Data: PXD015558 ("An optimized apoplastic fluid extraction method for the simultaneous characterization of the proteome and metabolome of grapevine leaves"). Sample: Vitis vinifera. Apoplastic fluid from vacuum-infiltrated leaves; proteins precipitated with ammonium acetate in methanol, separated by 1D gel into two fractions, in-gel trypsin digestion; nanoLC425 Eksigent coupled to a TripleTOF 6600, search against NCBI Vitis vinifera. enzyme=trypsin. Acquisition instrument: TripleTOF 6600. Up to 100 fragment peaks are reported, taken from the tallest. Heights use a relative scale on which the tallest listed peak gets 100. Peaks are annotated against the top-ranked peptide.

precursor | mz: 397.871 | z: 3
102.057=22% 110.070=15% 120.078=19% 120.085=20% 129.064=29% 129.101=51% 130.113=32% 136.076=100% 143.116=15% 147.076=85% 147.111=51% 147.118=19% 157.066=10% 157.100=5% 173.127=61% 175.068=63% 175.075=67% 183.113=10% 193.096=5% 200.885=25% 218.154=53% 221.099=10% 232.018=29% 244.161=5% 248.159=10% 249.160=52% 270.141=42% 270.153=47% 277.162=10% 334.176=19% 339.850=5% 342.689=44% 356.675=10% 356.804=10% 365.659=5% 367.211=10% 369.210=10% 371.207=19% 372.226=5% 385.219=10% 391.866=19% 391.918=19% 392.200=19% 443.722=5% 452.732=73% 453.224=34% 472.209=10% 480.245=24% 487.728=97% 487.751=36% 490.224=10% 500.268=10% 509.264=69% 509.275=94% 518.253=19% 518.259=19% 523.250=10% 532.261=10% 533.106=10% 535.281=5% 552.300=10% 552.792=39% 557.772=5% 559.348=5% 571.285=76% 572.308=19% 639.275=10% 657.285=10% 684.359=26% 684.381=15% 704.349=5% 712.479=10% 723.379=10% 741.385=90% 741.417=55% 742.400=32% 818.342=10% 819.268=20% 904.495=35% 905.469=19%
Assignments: y1 +K 147.111; y2 +T 248.159; y3 +H 385.219; y5 +GE 571.285; y6 +L 684.359; y6 2+ 342.689; y7 +G 741.385; y7 2+ 371.207; y8 2+ +Y 452.732; y9 2+ +L 509.275; y9 3+ 339.850; y10 2+ +S 552.792; b2 +SS 175.068; b10 2+ 523.250; y1-H2O 129.101; y3-H2O 367.211; y6-NH3 2+ 334.176; y7-H2O 723.379; y8-H2O 2+ 443.722; y9-H2O 2+ 500.268; b2-H2O 157.066; b3-H2O 270.141; b5-H2O 490.224; a2 147.076; parent-H2O 3+ 391.866; parent-NH3 3+ 392.200; immonium E 102.057; immonium H 110.070; immonium Y 136.076; y7 isotope 742.400
Call: SSLYGLGEHTK
Conf.: confident, 99%
Mods: none; Calculated monoisotopic mass: 1190.5932 Da; Matched intensity: 48%; Backbone bonds with an ion: 9 of 10; Neutral mass: 1190.591 Da